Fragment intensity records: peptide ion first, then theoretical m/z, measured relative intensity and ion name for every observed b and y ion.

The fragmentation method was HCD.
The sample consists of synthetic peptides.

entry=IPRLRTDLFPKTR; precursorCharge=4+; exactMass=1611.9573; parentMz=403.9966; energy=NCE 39
175.12|9 y1
251.16|5 y4^2+
276.17|13 y2
318.72|1 b5^2+
404.26|15 y3
426.76|100 b7^2+
483.30|9 b8^2+
500.63|2 y12^3+
501.31|19 y4
556.83|3 b9^2+

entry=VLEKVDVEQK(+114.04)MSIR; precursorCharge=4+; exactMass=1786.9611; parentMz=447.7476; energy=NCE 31
175.12|22 y1
213.16|14 b2
288.20|10 y2
342.70|1 b6^2+
374.71|8 y5^2+
375.24|78 y3
438.74|5 y6^2+
470.30|6 b4
482.93|3 y11^3+
500.93|11 b12^3+
503.26|2 y7^2+
506.28|100 y4
538.62|3 b13^3+
552.80|6 y8^2+
563.64|9 y13^3+
569.37|2 b5
610.31|5 y9^2+
659.84|6 y10^2+
684.39|18 b6
723.89|19 y11^2+
748.41|25 y5
750.89|2 b12^2+
783.46|5 b7
788.41|8 y12^2+
876.47|14 y6
912.50|3 b8
1005.51|7 y7
1219.61|3 y9
1318.68|1 y10

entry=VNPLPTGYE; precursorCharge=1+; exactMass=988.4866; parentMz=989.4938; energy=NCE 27
214.12|13 b2
311.17|18 b3
368.15|2 y3
424.26|9 b4
521.31|2 b5
566.25|100 y5
776.38|39 y7
890.43|3 y8

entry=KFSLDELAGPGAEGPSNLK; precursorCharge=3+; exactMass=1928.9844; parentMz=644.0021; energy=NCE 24
147.11|4 y1
260.20|3 y2
279.67|3 y5^2+
308.18|1 y6^2+
374.24|2 y3
408.22|3 y8^2+
417.22|5 b7^2+
452.74|4 b8^2+
476.29|2 b4
481.25|3 b9^2+
485.25|100 y10^2+
513.76|49 y11^2+
529.78|2 b10^2+
549.28|9 y12^2+
558.29|8 b11^2+
558.32|14 y5
591.31|4 b5
593.81|6 b12^2+
605.82|1 y13^2+
615.35|56 y6
658.33|5 b13^2+
686.84|3 b14^2+
720.36|17 b6
744.39|37 y7
815.43|15 y8
833.44|22 b7
872.45|20 y9
892.45|2 b18^2+
904.48|33 b8
961.50|50 b9
969.50|18 y10
1026.52|16 y11
1097.56|4 y12
1115.57|6 b11
1186.61|4 b12